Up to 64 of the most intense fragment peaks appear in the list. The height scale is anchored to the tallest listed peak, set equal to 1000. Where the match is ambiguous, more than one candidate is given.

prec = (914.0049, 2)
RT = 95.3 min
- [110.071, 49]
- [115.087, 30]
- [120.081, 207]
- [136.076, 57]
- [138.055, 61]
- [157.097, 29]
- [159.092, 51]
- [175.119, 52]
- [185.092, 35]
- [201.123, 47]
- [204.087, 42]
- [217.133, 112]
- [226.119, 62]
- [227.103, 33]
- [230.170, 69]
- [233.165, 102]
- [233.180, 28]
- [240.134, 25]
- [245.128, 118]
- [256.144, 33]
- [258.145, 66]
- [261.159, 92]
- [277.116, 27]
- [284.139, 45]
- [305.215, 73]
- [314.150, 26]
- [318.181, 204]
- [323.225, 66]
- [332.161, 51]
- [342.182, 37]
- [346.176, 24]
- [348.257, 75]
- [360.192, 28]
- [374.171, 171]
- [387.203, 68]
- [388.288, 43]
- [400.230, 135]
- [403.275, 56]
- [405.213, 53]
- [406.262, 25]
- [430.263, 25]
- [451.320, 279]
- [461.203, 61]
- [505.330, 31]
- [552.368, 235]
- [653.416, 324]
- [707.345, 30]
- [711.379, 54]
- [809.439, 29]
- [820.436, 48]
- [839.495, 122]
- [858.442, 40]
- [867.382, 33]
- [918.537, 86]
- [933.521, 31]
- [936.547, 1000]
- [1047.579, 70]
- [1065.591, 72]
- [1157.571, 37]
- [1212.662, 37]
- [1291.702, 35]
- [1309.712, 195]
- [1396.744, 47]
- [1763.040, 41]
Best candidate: LFGLSPFEPWTTK(+304.21)
Conf.: 0.99
Modified residues: a TMTpro tag on K13
Formula: C83[13C]7H132N16[15N]2O22
Calculated monoisotopic mass: 1825.9939 Da
Backbone bonds with an ion: 11 of 12
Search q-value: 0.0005
Source protein: NADH dehydrogenase [ubiquinone] 1 alpha subcomplex subunit 9, mitochondrial (Ndufa9, Q5BK63)
Species: Rattus norvegicus
Precursor neutral mass: 1825.995 Da
Peaks accounted for: y(1) (451.320), y(2) (552.368), y(3) (653.416), y(4) (839.495), y(5) (936.547), y(6) (1065.591), y(7) (1212.662), y(8) (1309.712), y(9) (1396.744), b(2) (261.159), b(3) (318.181), y(5)-H2O (918.537), y(6)-H2O (1047.579), y(8)-H2O (1291.702), a(2) (233.165), int. SP-CO (157.097), int. SP (185.092), int. LS (201.123), int. PF-CO (217.133), int. EP (227.103), int. GLS-H2O (240.134), int. PF (245.128), int. PW-CO (256.144), int. GLS (258.145), int. FE (277.116), int. PW (284.139), int. SPF-H2O (314.150), int. SPF (332.161), int. PFE (374.171), int. FGLS (405.213), int. SPFE (461.203), immonium F (120.081), immonium W (159.092), tag ion (305.215)

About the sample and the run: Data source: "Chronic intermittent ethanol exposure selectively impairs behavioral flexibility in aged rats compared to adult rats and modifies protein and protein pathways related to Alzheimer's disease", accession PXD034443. The sample was prepared from Rattus norvegicus. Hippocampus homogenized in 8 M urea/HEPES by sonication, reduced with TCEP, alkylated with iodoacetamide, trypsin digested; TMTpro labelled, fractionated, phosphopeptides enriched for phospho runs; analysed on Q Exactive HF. Experimental condition: material: hippocampus; time: young adult (8 weeks old at start); tmt mix: ethanol gavage and water gavage rats; fraction: 19. Proteolysis: trypsin. Instrument: Q Exactive HF.